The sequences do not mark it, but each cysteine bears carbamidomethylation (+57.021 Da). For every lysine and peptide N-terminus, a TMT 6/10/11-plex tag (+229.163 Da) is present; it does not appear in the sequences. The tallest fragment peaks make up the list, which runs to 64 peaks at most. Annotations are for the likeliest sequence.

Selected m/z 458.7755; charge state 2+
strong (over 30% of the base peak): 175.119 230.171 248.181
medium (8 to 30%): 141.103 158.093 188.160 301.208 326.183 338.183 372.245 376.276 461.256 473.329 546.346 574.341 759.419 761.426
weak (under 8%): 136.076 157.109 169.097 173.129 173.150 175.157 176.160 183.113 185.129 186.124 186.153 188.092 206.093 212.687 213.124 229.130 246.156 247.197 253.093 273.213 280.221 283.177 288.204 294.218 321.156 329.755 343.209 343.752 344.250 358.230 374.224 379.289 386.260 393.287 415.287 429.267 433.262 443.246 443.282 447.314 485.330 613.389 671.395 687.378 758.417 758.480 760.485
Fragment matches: y1-H2O at 157.109, y1-NH3 at 158.093, y1 at 175.119, y2-NH3 at 229.130, cleaved tag at 230.171, y2 at 246.156, y3-NH3 at 326.183, y3 at 343.209, b2 at 374.224, a3 at 433.262, b3-H2O at 443.246, b3 at 461.256, a4 at 546.346, b4 at 574.341, b5 at 671.395
Assignment: GSSLPAR - very likely, 95%
Modifications: only the fixed ones; Chemical formula: C36[13C]4H70N11[15N]O12; Precursor mass error: +2.6 ppm; Share of listed intensity explained: 42%; Order not fixed by the main ion series: G1-S2

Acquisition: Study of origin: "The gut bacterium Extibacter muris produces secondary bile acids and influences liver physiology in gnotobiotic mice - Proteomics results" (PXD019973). The sample was prepared from Mus musculus. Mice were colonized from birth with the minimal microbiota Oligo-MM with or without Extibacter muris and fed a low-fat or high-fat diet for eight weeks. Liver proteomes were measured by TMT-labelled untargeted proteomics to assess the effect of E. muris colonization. Conditions of this sample: material: liver. Cleavage enzyme: trypsin. The instrument was Q Exactive HF.